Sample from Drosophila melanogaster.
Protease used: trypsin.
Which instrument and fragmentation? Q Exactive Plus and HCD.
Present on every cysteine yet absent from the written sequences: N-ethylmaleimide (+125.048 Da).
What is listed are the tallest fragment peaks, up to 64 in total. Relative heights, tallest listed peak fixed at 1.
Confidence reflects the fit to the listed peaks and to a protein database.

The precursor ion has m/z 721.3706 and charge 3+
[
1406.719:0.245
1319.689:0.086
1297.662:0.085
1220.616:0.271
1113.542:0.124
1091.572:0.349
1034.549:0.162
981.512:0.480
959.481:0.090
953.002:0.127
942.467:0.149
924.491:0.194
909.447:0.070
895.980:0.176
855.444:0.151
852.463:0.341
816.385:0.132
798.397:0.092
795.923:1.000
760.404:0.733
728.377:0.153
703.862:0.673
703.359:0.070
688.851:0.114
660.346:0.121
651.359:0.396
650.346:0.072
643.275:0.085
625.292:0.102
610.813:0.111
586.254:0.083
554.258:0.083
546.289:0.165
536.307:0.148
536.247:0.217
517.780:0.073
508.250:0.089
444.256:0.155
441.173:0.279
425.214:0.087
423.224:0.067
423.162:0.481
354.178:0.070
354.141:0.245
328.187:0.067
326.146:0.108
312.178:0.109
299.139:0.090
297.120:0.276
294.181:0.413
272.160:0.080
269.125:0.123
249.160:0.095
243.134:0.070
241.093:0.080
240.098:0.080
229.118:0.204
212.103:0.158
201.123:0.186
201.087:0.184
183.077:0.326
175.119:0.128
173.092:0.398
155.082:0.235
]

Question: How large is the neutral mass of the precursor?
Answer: 2161.090 Da, from (m/z − 1.00728) × 3.

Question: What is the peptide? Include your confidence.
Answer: EAGGGSLAISVEGPSKADIEFK (prob. 99%)

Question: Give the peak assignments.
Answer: 155.082 (internal GP); 173.092 (a2); 183.077 (b2-H2O); 201.087 (b2); 201.123 (internal SL); 229.118 (internal VE); 240.098 (b3-H2O); 243.134 (internal IE); 272.160 (internal SLA); 294.181 (y2); 297.120 (b4-H2O); 354.141 (b5-H2O); 423.224 (y3); 441.173 (b6-H2O); 517.780 (y9^2); 536.307 (y4); 546.289 (y10^2); 554.258 (b7-H2O); 610.813 (y11^2); 625.292 (b8-H2O); 660.346 (y12^2); 703.862 (y13^2); 760.404 (y14^2); 795.923 (y15^2); 852.463 (y16^2); 895.980 (y17^2); 924.491 (y18^2); 953.002 (y19^2); 981.512 (y20^2); 1034.549 (y9); 1091.572 (y10); 1220.616 (y11); 1319.689 (y12); 1406.719 (y13)

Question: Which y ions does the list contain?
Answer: y2, y3, y4, y9, y10, y11, y12, y13, y14, y15, y16, y17, y18, y19 and y20.

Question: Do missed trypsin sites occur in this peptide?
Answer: Count: 1. Location: after K16.

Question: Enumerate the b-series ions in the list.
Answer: b2.

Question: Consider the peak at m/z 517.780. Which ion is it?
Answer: Identity of m/z 517.780: y9^2 - the last 9 residues (PSKADIEFK), charge 2+.